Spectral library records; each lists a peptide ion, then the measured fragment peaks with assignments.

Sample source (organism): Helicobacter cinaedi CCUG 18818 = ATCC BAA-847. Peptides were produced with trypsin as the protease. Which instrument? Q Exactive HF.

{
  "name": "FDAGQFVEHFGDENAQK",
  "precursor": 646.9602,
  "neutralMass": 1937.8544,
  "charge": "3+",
  "masses": [101.071, 103.055, 110.072, 120.081, 129.066, 129.102, 130.086, 133.086, 136.075, 137.059, 147.113, 159.077, 186.087, 187.072, 191.118, 201.124, 203.121, 217.097, 218.149, 219.149, 231.116, 235.107, 244.093, 257.125, 257.161, 258.144, 261.121, 263.103, 267.109, 275.171, 277.218, 304.030, 333.157, 346.210, 372.152, 376.196, 404.193, 446.260, 460.257, 523.239, 559.348, 589.296, 637.296, 710.831, 729.448, 761.342, 766.355, 800.490, 838.883, 839.382, 879.435, 896.405, 900.361, 908.411, 915.522, 1028.432, 1030.548, 1045.471, 1146.518, 1156.497, 1174.516, 1273.582, 1331.570, 1420.654],
  "heights": [58, 47, 64, 999, 30, 128, 61, 25, 38, 22, 96, 40, 81, 40, 67, 35, 25, 219, 37, 33, 24, 258, 23, 71, 43, 59, 26, 310, 30, 28, 28, 29, 23, 28, 29, 22, 23, 41, 34, 40, 43, 51, 23, 39, 51, 118, 25, 23, 38, 44, 23, 24, 25, 107, 29, 25, 33, 86, 25, 30, 67, 31, 32, 24],
  "label": ["Imm-Q", "", "Imm-H", "Imm-F", "internal AG", "y1-H2O", "y1-NH3", "", "", "", "y1", "internal DA-CO", "internal GQ", "internal DA", "", "", "", "", "", "", "", "a2", "internal EN", "internal AGQ", "y2-H2O", "y2-NH3", "", "b2", "internal EH", "y2", "", "", "internal GQF", "y3", "internal DAGQ", "", "internal AGQF", "", "y4", "y9²⁺", "", "y5", "y11²⁺", "y12²⁺", "", "y7", "y13-NH3²⁺", "", "y15²⁺", "y15²⁺ 13C", "", "y16²⁺", "", "y8", "", "y9-NH3", "", "y9", "", "y10-H2O", "y10", "y11", "", "y12"]
}
Estimated probability: 0.99

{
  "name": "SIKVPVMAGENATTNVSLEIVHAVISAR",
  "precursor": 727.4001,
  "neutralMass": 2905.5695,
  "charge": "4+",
  "masses": [104.053, 129.102, 136.076, 143.118, 169.133, 171.113, 173.128, 175.119, 186.124, 187.071, 187.108, 197.128, 201.122, 216.097, 251.103, 270.180, 279.098, 304.026, 328.173, 329.218, 330.167, 333.188, 341.219, 377.221, 394.124, 399.206, 410.275, 422.240, 428.287, 446.273, 465.197, 493.193, 545.341, 585.270, 586.368, 599.314, 604.360, 616.380, 624.411, 647.875, 697.415, 701.396, 723.342, 753.439, 770.349, 804.956, 826.490, 848.463, 852.504, 855.487, 883.496, 886.411, 961.546, 965.588, 1001.436, 1012.548, 1060.610, 1094.635, 1114.521, 1175.636, 1185.559, 1207.711, 1284.628, 1294.747],
  "heights": [100, 721, 85, 271, 164, 209, 380, 159, 116, 129, 108, 227, 145, 168, 367, 274, 268, 220, 120, 86, 88, 184, 128, 89, 930, 118, 151, 131, 450, 165, 137, 197, 229, 83, 332, 92, 108, 431, 223, 340, 149, 471, 143, 826, 94, 218, 90, 999, 599, 217, 106, 190, 648, 372, 382, 112, 117, 400, 243, 102, 293, 195, 83, 541],
  "label": ["Imm-M", "", "", "internal AV-CO", "internal VP-CO", "internal AV", "a2", "y1", "", "internal GE", "internal VS", "internal VP", "b2", "internal TN", "", "", "", "", "", "b3", "internal SLE", "y3", "", "y7²⁺", "", "internal PVMA", "b4-H2O", "", "b4", "y4", "", "", "y5", "internal PVMAGE", "", "b12²⁺", "y11²⁺", "y6", "b6", "y12²⁺", "y13²⁺", "", "", "y7", "", "y15²⁺", "b8", "", "y8", "y16²⁺", "b9", "", "", "y9", "", "b10", "", "y10", "", "", "", "y11", "", "y12"]
}
Estimated probability: 0.99